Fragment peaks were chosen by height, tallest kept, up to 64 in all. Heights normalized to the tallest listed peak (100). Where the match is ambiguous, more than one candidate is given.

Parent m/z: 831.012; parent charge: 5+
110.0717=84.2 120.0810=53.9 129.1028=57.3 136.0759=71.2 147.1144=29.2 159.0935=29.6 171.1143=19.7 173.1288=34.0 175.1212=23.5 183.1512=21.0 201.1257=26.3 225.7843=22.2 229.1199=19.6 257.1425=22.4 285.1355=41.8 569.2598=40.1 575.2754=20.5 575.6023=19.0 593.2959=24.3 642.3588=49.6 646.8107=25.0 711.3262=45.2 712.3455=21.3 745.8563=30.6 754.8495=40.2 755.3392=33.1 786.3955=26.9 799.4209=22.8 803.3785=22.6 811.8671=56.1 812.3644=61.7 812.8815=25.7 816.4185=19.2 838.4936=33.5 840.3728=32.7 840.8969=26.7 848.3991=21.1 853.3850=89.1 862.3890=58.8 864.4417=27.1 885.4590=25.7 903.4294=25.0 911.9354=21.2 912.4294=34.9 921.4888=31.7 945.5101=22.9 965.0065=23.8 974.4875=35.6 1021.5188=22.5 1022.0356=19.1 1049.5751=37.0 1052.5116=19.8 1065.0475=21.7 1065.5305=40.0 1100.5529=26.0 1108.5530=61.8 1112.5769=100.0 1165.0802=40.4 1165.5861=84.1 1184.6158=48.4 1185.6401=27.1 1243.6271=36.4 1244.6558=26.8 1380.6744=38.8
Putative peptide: HFVGDGGTLHGVDESNTVISSNSLFSIHMPAYYDSLRK (90%)
Formula: C183H276N50O59S
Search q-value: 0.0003
Stretches of unproven order: H1-F2, V3-D13, N22-L24, F25-I27, P30-R37
Peak assignments:
147.1144: y1 +K
1112.5769: y9
1243.6271: y10 +M
1380.6744: y11 +H
864.4417: y14^2+ +FSI
1021.5188: y17^2+ +NSL
1065.0475: y18^2+ +S
1108.5530: y19^2+ +S
1165.0802: y20^2+ +I
285.1355: b2 +HF
646.8107: b13^2+
711.3262: b14^2+ +E
754.8495: b15^2+ +S
811.8671: b16^2+ +N
862.3890: b17^2+ +T
575.2754: b17^3+
911.9354: b18^2+ +V
129.1028: y1-H2O
745.8563: b15-H2O^2+
853.3850: b17-H2O^2+
903.4294: b18-NH3^2+
257.1425: a2
173.1288: int. TV-CO
201.1257: int. TV
110.0717: imm H
120.0810: imm F
136.0759: imm Y
812.3644: b16^2+ isotope
912.4294: b18^2+ isotope
1165.5861: y20^2+ isotope

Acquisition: The enzyme used for digestion was trypsin. Fragmentation technique: HCD.